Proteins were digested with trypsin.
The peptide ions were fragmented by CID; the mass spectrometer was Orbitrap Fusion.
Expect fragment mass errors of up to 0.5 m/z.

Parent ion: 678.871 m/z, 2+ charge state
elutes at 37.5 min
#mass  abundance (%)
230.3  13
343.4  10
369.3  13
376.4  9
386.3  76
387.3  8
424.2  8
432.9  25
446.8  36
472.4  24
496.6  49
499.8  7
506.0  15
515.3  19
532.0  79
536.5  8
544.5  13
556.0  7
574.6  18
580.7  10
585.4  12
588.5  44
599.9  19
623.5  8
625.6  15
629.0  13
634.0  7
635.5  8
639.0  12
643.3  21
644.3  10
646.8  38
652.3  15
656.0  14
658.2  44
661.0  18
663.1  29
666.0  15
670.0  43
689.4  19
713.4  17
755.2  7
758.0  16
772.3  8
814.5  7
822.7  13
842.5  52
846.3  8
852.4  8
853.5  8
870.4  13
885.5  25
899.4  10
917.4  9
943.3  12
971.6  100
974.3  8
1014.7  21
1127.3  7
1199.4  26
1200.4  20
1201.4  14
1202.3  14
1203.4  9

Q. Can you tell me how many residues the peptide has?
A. The peptide has 10 residues.

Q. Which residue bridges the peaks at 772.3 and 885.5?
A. Peak-to-peak difference 113.2; matches leucine or isoleucine (L/I), residue mass 113.1.

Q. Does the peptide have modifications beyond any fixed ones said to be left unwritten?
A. Yes. What should be reported: a TMT 6/10/11-plex tag on the N-terminus.

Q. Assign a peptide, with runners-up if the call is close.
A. [+229.1629]-LELQEEPGGR (0.99)

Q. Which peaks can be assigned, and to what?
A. b_1 (343.4); y_4-NH3 (369.3); y_4 (386.3); y_4 isotope (387.3); b_2 (472.4); y_5 (515.3); b_3 (585.4); precursor-H2O²⁺ (670.0); b_4 (713.4); y_7 (772.3); b_5 (842.5); y_8 (885.5); b_6 (971.6); y_9 (1014.7)

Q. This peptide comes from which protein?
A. Cadherin EGF LAG seven-pass G-type receptor 3 (CELSR3, Q9NYQ7), residues 1853 to 1862.

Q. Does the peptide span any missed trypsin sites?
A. Zero missed sites.